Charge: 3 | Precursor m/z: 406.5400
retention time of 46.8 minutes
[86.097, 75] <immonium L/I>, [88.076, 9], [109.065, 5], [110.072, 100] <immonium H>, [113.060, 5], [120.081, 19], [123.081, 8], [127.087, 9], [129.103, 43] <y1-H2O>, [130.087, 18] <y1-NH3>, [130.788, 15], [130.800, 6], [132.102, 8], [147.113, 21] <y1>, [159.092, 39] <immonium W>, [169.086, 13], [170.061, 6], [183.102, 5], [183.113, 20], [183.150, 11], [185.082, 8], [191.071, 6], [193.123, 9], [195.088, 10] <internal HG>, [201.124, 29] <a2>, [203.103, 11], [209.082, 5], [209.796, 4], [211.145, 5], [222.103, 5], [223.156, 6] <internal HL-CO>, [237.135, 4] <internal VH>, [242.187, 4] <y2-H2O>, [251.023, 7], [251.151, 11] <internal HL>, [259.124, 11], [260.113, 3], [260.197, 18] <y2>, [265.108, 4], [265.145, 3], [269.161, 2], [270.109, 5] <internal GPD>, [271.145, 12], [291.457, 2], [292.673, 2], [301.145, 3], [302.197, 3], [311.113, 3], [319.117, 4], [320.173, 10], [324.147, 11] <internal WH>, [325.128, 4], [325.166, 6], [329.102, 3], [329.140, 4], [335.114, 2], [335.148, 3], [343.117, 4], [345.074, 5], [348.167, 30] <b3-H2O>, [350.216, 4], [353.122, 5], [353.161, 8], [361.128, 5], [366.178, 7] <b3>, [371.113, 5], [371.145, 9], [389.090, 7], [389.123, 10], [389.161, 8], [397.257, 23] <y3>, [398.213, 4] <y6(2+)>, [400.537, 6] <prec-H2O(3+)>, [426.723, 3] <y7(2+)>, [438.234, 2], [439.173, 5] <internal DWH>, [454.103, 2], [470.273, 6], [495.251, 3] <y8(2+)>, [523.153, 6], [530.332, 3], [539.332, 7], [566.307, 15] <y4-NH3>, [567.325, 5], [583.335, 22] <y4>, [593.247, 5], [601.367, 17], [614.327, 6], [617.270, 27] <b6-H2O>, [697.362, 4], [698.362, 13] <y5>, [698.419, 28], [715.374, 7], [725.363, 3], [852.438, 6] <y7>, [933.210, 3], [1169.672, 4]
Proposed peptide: EVHGPDWHLK [firm, 99%]
Modifications: none
Chemical formula: C56H80N16O15
Monoisotopic mass: 1216.5989 Da
Explained intensity: 55%
Bond coverage: 8 of 9
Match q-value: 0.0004
Order not shown by the fragments: E1-V2

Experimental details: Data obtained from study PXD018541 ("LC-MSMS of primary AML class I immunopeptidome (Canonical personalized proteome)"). The biological material was derived from Homo sapiens. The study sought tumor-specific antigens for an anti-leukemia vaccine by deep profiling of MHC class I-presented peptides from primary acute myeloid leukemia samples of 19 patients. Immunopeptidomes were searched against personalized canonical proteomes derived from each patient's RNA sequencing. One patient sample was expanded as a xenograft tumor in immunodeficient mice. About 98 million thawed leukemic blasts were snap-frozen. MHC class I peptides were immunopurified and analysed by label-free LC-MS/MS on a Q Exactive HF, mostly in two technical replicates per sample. Sample details: material: leukemic blasts; clinical group: acute myeloid leukemia; extract: MHC class I peptides. No digest: the peptides were measured without adding a protease. Spectra from Q Exactive HF.